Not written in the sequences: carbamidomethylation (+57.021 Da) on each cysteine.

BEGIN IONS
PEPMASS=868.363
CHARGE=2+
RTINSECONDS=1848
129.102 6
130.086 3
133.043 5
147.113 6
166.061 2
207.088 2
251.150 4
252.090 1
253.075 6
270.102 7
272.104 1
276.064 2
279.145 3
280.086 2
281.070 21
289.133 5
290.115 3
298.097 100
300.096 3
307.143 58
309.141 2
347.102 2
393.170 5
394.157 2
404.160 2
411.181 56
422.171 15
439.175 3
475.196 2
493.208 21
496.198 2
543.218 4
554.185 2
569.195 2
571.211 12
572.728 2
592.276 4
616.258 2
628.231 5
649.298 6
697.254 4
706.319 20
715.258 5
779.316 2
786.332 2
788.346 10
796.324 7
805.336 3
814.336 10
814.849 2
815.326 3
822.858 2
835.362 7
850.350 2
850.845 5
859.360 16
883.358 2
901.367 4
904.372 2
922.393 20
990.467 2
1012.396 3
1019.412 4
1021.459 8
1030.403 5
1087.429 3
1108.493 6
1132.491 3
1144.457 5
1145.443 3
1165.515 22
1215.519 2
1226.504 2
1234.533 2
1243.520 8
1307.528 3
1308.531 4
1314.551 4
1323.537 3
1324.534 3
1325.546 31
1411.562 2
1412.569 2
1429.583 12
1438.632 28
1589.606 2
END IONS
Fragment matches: y(1) 147.11 | y(2) 307.14 | y(3) 422.17 | y(4) 493.21 | y(5) 592.28 | y(6) 649.30 | y(7) 706.32 | y(8) 835.36 | y(9) 922.39 | y(10) 1021.46 | y(11) 1108.49 | y(12) 1165.52 | y(13) 1325.55 | y(14) 1438.63 | y(15)^2 788.35 | b(2) 298.10 | b(3) 411.18 | b(4) 571.21 | b(5) 628.23 | b(6) 715.26 | b(7) 814.34 | b(8) 901.37 | b(9) 1030.40 | b(10) 1087.43 | b(11) 1144.46 | b(11)^2 572.73 | b(12) 1243.52 | b(13) 1314.55 | b(14) 1429.58 | b(15) 1589.61 | y(1)-H2O 129.10 | y(1)-NH3 130.09 | y(2)-H2O 289.13 | y(2)-NH3 290.12 | y(3)-H2O 404.16 | y(4)-H2O 475.20 | y(13)-H2O 1307.53 | b(2)-H2O 280.09 | b(3)-H2O 393.17 | b(6)-H2O 697.25 | b(7)-H2O 796.32 | b(8)-H2O 883.36 | b(9)-H2O 1012.40 | b(14)-H2O 1411.56 | a(1) 133.04 | a(2) 270.10 | a(4) 543.22 | a(12) 1215.52 | precursor-H2O^2 859.36 | int HL 251.15 | int DC 276.06 | int ADC 347.10 | y(13)-H2O iso1 1308.53 | b(14)-H2O iso1 1412.57
Sequence: CHLCGSVSEGGVADCK 99%
Mods: only the fixed ones
Elemental formula: C67H110N22O26S3
Monoisotopic mass: 1734.7124 Da
Explained intensity: 85%
Bond coverage: 15 of 15

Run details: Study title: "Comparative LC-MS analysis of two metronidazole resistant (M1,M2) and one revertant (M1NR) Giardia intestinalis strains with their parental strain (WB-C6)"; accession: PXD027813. Organism: Giardia lamblia ATCC 50803. Sample details: material: trophozoite cells; medium: TYI-S-33; strain: WB-C6; genotype: parental, metronidazole sensitive. The digesting enzyme was trypsin. MS2 spectra: HCD, acquired on Q Exactive Plus.